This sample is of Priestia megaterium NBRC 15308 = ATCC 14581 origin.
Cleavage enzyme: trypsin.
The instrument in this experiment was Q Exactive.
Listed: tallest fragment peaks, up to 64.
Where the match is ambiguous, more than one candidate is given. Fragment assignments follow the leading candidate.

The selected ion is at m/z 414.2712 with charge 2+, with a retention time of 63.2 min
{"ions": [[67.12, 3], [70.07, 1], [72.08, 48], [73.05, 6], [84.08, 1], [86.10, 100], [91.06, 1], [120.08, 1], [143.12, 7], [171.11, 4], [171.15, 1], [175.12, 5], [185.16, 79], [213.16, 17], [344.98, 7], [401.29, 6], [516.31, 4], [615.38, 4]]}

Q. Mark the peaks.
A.
175.12  y1 +R
401.29  y3 +LI
516.31  y4 +D
615.38  y5 +V
213.16  b2 +LV
185.16  a2
72.08  V immonium
86.10  L/I immonium

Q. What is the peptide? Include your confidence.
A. LVVDLIR
Probability: 98%

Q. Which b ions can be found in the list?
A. b2.

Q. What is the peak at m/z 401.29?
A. The ion y3 gives the peak at m/z 401.29; it corresponds to the last 3 residues (LIR), charge 1+.